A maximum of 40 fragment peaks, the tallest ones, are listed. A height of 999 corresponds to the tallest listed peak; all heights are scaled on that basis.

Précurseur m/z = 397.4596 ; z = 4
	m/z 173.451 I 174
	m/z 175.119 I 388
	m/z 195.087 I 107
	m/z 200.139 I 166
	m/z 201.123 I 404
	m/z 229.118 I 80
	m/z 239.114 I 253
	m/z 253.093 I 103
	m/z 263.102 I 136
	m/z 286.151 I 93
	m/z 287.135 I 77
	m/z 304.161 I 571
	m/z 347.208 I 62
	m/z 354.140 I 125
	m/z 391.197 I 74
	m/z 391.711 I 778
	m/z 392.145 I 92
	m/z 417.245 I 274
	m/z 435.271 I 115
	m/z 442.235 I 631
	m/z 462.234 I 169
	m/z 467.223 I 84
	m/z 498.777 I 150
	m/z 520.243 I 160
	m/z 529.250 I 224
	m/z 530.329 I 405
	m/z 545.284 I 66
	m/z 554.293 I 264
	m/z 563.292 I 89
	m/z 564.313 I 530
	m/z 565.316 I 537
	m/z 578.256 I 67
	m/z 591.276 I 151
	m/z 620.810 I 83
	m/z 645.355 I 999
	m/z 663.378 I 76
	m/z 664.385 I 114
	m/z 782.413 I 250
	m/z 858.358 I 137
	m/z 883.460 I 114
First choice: AKFDELTHDLIER (confidence 99%)
Formula: C70H111N19O23 | Theoretical neutral mass: 1585.8100 Da | Error: -0.5 ppm | Explained intensity: 79% | Bond coverage: 11 of 12 | Precursor neutral mass: 1585.809 Da | Stretches of unproven order: A1-K2
Peak annotations: y5 645.355; y6++ 391.711; y7++ 442.235; y2 304.161; y4 530.329; internal DL-CO 201.123; y1 175.119; y3 417.245; y9-H2O++ 554.293; internal TH 239.114; y6 782.413; b9++ 529.250; b4 462.234; b2 200.139; b9-H2O++ 520.243; b5 591.276; y8++ 498.777; internal FD 263.102; internal THD 354.140; y7 883.460; internal HD 253.093; y2-H2O 286.151; internal FDE 392.145; y9++ 563.292; internal LTHD 467.223; y10++ 620.810; internal DL 229.118; y2-NH3 287.135; internal KFD 391.197; b3 347.208

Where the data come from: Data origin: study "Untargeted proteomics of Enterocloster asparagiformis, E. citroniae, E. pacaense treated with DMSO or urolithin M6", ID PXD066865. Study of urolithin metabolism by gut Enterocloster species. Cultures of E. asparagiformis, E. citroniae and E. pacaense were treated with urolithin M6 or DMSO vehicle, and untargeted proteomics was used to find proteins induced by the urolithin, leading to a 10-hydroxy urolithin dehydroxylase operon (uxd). Protein digestion was performed with trypsin. The mass spectrometer used for acquisition was Orbitrap Fusion.